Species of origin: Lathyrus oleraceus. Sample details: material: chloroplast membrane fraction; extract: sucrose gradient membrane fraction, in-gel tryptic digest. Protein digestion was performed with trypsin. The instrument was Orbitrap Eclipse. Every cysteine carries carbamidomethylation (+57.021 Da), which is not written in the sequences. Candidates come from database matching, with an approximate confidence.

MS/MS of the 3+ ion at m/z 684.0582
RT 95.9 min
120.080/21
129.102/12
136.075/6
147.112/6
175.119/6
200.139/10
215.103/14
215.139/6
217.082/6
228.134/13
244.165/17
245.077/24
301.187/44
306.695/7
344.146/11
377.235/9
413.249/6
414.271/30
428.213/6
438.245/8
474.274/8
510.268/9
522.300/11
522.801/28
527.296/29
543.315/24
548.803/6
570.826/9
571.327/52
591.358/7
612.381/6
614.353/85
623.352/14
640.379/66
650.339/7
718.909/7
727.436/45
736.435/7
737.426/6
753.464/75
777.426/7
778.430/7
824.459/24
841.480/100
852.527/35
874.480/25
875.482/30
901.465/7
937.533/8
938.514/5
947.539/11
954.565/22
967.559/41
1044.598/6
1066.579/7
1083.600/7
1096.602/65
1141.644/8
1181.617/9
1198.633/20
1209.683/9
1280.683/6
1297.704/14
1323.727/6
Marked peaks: y1 147.112, y2 244.165, y3 301.187, y4 414.271, y5 543.315, y6 614.353, y7 727.436, y8 841.480, y9 954.565, y10 1083.600, y11 1198.633, y12 1297.704, b4 413.249, b5 527.296, b6 640.379, b7 753.464, b7++ 377.235, b8 852.527, b9 967.559, b10 1096.602, b10++ 548.803, b11 1209.683, b12 1323.727, b13++ 718.909, b16++ 875.482, y1-H2O 129.102, y8-NH3 824.459, y9-NH3 937.533, y10-NH3 1066.579, y11-NH3 1181.617, y12-NH3 1280.683, y16-H2O++ 874.480, b5-NH3 510.268, b6-NH3 623.352, b7-NH3 736.435, a6 612.381, internal VQ-CO 200.139, internal VD 215.103, internal DE-CO 217.082, internal VQ 228.134, internal DE 245.077, internal VDE 344.146, internal NLAE 428.213
Potential peptides:
  KGVQNLIVDELNLAEIGPK | near certain
Chemical formula: C91H156N24O29
Error: +2.8 ppm
Bond coverage: 15 of 18
From protein: diaminopimelate epimerase (KIW84_034017, A0A9D4XZ72)
Position in protein: 245-263
Neutral mass: 2049.153 Da